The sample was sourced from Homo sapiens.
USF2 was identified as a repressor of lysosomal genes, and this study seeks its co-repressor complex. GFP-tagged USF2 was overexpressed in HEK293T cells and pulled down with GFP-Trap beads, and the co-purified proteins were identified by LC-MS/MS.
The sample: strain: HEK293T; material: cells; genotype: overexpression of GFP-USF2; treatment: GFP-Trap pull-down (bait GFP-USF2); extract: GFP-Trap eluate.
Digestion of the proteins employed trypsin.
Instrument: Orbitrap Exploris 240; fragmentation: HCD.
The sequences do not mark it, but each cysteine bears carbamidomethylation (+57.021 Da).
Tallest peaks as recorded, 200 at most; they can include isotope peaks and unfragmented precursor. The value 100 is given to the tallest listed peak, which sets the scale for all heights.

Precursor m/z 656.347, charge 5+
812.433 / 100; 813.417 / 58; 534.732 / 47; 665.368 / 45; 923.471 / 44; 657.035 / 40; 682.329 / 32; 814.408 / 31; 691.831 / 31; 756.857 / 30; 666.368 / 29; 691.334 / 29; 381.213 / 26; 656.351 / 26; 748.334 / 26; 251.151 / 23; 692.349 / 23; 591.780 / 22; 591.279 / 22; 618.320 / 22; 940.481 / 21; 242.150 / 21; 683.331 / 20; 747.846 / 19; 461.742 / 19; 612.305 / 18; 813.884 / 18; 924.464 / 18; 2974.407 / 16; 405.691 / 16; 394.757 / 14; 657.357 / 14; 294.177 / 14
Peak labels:
- 294.177: y2
- 381.213: y3
- 665.368: y6
- 812.433: y7
- 940.481: y8
- 251.151: b2
- 405.691: b7^2
- 534.732: b9^2
- 591.279: b10^2
- 691.334: b12^2
- 756.857: b13^2
- 618.320: b16^3
- 923.471: y8-17
- 461.742: y8-18^2
- 682.329: b12-18^2
- 747.846: b13-18^2
- 656.351: precursor^5
- 242.150: int LQ
- 591.780: b10^2 M+1
- 666.368: y6 M+1
- 691.831: b12^2 M+1
Putative IDs: {"HIMGFSHEEILSMLKVVSSVLQFGNISFK": "fairly confident"}
Formula: C150H237N37O41S2 | Explained intensity: 68% | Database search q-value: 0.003 | Protein's organism: Homo sapiens | Residues the ladder does not order: H1-I2, M3-H7, L11-S12, L14-V16, V17-L21, G24-I26, F28-K29